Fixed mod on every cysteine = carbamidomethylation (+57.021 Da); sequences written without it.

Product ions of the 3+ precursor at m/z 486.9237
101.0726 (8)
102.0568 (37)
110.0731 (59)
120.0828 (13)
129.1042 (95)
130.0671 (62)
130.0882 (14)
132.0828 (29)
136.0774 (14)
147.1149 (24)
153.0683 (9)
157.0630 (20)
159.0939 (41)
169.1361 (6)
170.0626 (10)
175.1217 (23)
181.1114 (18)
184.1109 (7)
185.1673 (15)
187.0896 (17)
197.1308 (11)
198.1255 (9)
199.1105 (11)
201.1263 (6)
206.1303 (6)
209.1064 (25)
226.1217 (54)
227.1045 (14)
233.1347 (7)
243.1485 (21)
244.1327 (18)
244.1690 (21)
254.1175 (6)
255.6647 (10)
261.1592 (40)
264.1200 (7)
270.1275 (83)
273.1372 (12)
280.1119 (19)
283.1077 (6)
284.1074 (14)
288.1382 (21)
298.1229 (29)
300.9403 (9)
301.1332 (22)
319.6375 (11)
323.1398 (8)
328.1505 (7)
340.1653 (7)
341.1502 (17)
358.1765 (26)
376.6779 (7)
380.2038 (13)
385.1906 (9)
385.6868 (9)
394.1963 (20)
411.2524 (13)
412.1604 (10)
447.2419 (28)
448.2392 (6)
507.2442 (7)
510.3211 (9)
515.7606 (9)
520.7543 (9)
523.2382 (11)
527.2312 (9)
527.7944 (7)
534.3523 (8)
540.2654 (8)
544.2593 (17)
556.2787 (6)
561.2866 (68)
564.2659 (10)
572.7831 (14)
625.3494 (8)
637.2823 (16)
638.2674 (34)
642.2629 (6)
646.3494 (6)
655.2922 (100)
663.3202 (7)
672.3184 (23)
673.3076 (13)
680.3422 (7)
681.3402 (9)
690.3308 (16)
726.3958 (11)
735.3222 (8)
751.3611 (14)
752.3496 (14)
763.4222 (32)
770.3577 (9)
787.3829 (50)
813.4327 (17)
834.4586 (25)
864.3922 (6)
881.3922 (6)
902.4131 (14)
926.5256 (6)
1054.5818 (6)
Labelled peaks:
mz,ion
175.1217,y(1)
411.2524,y(3)
206.1303,y(3)++
510.3211,y(4)
255.6647,y(4)++
625.3494,y(5)
726.3958,y(6)
813.4327,y(7)
926.5256,y(8)
1054.5818,y(10)
527.7944,y(10)++
680.3422,y(13)++
129.1042,a(2)
110.0731,imm H
Proposed peptides:
  VGTM[Oxidation]GALSTDVHVR (prob. 90%)
Molecular formula: C60H103N19O21S
Calculated monoisotopic mass: 1457.7297 Da
Precursor error: +13.4 ppm
Explained intensity: 15%
Bonds covered: 9 of 13
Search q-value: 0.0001
Source protein: Purine nucleoside phosphorylase DeoD-type (deoD, A0A1D2K8X1)
Position in protein: 88-101
Organism: Brochothrix thermosphacta
Measured neutral mass: 1457.749 Da

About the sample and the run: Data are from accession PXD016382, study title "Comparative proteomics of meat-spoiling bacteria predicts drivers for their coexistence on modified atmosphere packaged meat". Experimental condition: material: bacterial cells; medium: meat simulation medium; time: exponential growth phase. Proteins were subjected to digestion with trypsin. Fragment spectra were generated by HCD and measured on Q Exactive HF-X.